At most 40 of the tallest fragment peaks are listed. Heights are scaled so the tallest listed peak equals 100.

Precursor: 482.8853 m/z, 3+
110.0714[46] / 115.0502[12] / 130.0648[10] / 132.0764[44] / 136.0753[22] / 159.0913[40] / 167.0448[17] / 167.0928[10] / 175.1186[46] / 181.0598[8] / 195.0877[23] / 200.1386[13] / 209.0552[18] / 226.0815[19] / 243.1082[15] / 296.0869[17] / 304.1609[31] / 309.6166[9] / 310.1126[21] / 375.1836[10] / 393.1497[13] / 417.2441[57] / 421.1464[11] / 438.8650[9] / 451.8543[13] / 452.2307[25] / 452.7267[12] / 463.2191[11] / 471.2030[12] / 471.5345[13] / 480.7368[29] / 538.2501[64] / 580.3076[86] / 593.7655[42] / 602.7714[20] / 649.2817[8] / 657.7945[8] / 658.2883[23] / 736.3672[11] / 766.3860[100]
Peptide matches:
1. NQEDGHWYLER, firm, 99%
Formula: C63H87N19O21; Theoretical neutral mass: 1445.6324 Da; Precursor error: +1.2 ppm; Intensity explained: 74%; Bonds covered: 9 of 10; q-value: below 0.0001; Protein: Tyrosine specific protein phosphatases domain-containing protein (Mp_1g21210, A0AAF6ASK5); Position in protein: 298-308; Taxon: Marchantia polymorpha; Precursor neutral mass: 1445.634 Da; Order taken from the database: N1-Q2
Fragment assignments:
766.3860 y5
580.3076 y4
538.2501 y8^2
417.2441 y3
175.1186 y1
110.0714 Imm-H
593.7655 y9-H2O^2
159.0913 Imm-W
304.1609 y2
480.7368 y7^2
452.2307 y6^2
658.2883 y10-NH3^2
195.0877 int(GH)
136.0753 Imm-Y
310.1126 int(DGH)
602.7714 y9^2
226.0815 b2-NH3
243.1082 b2
375.1836 y5-NH3^2
167.0928 int(GH-CO)
657.7945 y10-H2O^2

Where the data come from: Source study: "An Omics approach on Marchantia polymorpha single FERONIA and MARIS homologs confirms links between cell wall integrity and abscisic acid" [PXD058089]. The specimen is from Marchantia polymorpha. Sample details: run type: fraction series; material: thallus with rhizoids; pooled conditions: Tak-1, Tak-2, Mpfer-1, Mpmri-1; extract: strong cation exchange fractionation; fraction: SCX fraction 8. The protease here was trypsin. MS2 spectra: HCD, acquired on Q Exactive Plus.